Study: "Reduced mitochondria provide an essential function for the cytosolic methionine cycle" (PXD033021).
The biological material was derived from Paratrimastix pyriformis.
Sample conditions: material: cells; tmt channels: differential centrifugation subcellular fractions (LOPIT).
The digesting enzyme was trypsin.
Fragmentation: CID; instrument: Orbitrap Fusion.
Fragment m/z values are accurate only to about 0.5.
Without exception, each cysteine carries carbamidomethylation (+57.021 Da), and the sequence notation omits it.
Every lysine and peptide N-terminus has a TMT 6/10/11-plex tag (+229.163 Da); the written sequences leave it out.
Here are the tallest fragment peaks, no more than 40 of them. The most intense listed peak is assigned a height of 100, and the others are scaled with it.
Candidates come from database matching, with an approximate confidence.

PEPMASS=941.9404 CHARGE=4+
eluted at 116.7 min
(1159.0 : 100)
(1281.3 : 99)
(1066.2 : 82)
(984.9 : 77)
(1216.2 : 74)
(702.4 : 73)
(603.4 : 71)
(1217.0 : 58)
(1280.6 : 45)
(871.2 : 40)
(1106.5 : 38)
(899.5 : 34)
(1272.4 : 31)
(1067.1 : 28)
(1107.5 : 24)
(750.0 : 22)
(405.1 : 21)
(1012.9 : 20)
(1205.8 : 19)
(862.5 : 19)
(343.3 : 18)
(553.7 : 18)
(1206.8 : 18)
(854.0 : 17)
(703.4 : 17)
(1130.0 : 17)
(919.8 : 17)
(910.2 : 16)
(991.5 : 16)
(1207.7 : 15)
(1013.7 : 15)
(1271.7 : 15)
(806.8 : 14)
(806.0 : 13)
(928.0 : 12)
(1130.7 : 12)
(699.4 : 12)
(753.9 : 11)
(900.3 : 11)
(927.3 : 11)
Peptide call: LPYVCEDVEDGQYNIEITCDGSEPHQQALR
P(correct): 0.99
PTMs: only the fixed ones; Formula: C157[13C]4H247N42[15N]O57S2; Calculated monoisotopic mass: 3763.7297 Da; Precursor error: +0.7 ppm; Share of listed intensity explained: 67%; Cleavages seen: 16 of 29; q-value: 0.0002; Protein: Activator of Hsp90 ATPase AHSA1-like N-terminal domain-containing protein (PAPYR_2307, A0ABQ8UR14)
Peak labels: 1159.0: y20++; 1066.2: y18++; 984.9: y17++; 1216.2: y21++; 702.4: b4; 603.4: b3; 1280.6: y22++; 871.2: y15++; 1106.5: b7; 899.5: b13++; 1107.5: b7 M+1; 750.0: y13++; 1012.9: b15++; 862.5: b5; 343.3: b1; 854.0: y22+++; 703.4: b4 M+1; 1130.0: y19++; 991.5: b6; 1271.7: y22-H2O++; 699.4: y12++; 753.9: y19+++ or b11++; 927.3: y16++